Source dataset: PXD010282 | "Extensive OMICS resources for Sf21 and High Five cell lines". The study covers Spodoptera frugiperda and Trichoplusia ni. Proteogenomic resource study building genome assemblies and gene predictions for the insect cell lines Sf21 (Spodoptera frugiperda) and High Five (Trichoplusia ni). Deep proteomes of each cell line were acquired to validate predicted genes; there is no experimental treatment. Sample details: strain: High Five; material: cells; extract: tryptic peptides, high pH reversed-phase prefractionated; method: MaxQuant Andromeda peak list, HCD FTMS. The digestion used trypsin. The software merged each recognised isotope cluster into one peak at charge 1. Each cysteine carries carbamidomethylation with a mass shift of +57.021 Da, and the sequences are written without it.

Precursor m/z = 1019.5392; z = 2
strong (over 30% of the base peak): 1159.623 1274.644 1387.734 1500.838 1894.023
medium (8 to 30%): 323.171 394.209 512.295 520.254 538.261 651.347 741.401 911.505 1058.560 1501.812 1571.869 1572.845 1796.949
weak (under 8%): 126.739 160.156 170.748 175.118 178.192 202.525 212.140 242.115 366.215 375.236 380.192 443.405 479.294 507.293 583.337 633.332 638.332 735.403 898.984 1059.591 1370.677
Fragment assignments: 175.118 is y1 +R | 375.236 is y3 +VT | 512.295 is y4 +H | 583.337 is y5 +A | 741.401 is y7 +SA | 911.505 is y9 +GI | 1058.560 is y10 +F | 1159.623 is y11 +T | 1274.644 is y12 +D | 1387.734 is y13 +L | 1500.838 is y14 +L | 1571.869 is y15 +A | 1796.949 is y17 +PQ | 898.984 is y17^2+ | 1894.023 is y18 +P | 242.115 is b3 +SGP | 538.261 is b6 +PQA | 651.347 is b7 +L | 520.254 is b6-H2O | 633.332 is b7-H2O | 323.171 is internal PPQ | 380.192 is internal GPPQ | 394.209 is internal PPQA | 507.293 is internal PPQAL
Matches:
1. SGPPQALLDTFGISAAHVTR (0.99)
Modifications: none | Elemental formula: C90H144N26O28 | Mass error: -0.2 ppm | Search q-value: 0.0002 | Source protein: transketolase (LOC113499721, A0A7E5W6G7) | Location: 595-614 | Taxon: Trichoplusia ni